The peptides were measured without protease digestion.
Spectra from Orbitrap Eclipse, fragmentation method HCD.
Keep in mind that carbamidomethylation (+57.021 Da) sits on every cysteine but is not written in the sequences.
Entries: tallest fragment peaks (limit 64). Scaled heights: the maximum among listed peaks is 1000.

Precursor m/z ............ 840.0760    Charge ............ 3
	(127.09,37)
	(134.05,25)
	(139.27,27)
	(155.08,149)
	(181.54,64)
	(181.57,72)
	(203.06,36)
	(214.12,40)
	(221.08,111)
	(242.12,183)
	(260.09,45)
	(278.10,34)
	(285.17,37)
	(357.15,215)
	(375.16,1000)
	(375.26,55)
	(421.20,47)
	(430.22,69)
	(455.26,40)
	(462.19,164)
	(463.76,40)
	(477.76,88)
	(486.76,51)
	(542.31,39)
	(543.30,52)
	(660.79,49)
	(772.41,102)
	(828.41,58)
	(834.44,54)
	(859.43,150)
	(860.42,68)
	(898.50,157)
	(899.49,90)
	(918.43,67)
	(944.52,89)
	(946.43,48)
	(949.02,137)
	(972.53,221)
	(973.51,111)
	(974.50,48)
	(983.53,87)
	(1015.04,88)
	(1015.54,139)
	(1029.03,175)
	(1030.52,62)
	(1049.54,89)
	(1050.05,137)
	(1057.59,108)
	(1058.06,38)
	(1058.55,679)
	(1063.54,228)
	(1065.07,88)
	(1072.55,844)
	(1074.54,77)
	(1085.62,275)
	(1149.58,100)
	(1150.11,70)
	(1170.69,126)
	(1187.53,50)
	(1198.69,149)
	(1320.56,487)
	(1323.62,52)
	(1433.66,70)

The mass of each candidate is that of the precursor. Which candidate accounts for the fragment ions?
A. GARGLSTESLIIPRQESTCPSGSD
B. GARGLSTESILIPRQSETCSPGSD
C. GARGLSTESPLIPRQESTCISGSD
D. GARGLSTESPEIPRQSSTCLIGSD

Candidate B.

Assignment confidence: almost certain
Assigned peaks: y4 375.16, b20(2+) 1072.55, y12 1320.56, b11 1085.62, b20-H2O(2+) 1063.54, b10 972.53, y4-H2O 357.15, int SPG 242.12, b19(2+) 1029.03, y5 462.19, b17(2+) 898.50, b9 859.43, b12 1198.69, int PG 155.08, b18(2+) 949.02, a12 1170.69, y2 221.08, b8 772.41, b22(2+) 1149.58, a10 944.52, b10-H2O(2+) 477.76, y13 1433.66, b9(2+) 430.22, b11(2+) 543.30, b10(2+) 486.76, y12(2+) 660.79, b9-H2O(2+) 421.20, y3-H2O 260.09, b6 542.31, int PG-CO 127.09, b3 285.17, y2-H2O 203.06, y3 278.10, y1 134.05